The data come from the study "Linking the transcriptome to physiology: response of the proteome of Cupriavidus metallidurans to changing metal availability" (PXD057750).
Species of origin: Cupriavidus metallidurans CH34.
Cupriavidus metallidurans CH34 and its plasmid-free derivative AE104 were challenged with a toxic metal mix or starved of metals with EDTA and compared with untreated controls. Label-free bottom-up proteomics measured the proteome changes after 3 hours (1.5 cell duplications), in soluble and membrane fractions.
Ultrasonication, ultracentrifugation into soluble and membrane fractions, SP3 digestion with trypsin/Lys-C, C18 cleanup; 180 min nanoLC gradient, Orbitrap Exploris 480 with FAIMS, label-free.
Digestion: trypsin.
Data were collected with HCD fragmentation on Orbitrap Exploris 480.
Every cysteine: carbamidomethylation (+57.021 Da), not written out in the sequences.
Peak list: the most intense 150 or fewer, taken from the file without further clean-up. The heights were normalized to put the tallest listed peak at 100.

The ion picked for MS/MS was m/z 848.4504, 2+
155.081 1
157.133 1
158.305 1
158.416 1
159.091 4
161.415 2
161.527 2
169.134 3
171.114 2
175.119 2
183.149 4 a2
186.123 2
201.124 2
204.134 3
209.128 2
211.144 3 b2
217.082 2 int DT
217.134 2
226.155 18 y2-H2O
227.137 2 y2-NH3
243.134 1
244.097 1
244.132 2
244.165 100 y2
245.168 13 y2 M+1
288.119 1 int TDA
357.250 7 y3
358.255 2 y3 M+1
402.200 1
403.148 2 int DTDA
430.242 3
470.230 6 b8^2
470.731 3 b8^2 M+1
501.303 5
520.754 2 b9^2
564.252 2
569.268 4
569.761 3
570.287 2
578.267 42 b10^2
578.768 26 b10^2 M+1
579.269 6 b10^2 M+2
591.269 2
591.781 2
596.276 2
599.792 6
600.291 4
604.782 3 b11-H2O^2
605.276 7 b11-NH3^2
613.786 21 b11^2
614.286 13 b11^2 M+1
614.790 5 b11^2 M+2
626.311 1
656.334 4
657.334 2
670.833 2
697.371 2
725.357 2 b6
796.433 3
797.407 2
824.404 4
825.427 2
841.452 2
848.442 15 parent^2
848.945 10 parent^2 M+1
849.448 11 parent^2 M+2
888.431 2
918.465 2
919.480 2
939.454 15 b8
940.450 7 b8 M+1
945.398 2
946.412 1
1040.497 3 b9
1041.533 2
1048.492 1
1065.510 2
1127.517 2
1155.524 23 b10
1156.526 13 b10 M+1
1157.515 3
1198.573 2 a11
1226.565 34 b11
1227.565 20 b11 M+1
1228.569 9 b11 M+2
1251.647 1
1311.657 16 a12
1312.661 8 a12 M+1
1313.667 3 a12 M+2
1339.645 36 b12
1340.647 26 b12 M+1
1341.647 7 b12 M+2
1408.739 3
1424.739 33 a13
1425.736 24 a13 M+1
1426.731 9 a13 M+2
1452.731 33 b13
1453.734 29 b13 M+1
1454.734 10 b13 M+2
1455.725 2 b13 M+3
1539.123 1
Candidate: PLDRENVDTDAIIPK
Reliability: confident
PTMs: none
Elemental formula: C73H122N20O26
Error: +1.4 ppm
Matched intensity: 86%
Cleavages seen: 8 of 14
Organism: Cupriavidus metallidurans
Precursor neutral mass: 1694.886 Da
Cleavage: one end was not made by the enzyme